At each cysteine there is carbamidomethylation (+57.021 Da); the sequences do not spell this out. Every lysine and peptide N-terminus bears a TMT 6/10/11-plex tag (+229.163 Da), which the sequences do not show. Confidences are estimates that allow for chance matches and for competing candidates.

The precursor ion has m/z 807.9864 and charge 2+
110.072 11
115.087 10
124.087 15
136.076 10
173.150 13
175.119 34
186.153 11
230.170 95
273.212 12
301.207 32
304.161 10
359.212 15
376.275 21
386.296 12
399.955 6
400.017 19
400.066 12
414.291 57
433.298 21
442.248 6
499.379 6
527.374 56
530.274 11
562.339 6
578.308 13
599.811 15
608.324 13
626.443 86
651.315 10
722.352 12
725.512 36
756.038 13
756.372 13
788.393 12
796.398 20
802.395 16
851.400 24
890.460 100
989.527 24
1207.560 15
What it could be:
1. ALIVVPCAEGK [secure, 99%]
Modifications: only the fixed ones
Elemental formula: C67[13C]8H129N15[15N]2O19S
Monoisotopic mass: 1613.9580 Da
Precursor mass error: +0.1 ppm
Share of listed intensity explained: 61%
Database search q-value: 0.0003
Residues the ladder does not order: P6-A8
Assigned peaks:
mz,ion
376.275,y1
433.298,y2
562.339,y3
890.460,y6
989.527,y7
301.207,b1
414.291,b2
527.374,b3
626.443,b4
725.512,b5
273.212,a1
386.296,a2
499.379,a3
230.170,tag ion

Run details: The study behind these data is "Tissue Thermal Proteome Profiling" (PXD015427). The sample was sourced from Rattus norvegicus. Thermal proteome profiling is applied to tissues from animals dosed with the histone deacetylase inhibitor panobinostat, and to whole blood, to map proteome-wide thermal stability and organ-specific target and off-target engagement. Samples heated across a temperature range are multiplexed with TMT10 labels, so each run holds several temperature points. Enzyme: trypsin. Acquisition details: instrument Q Exactive, fragmentation HCD.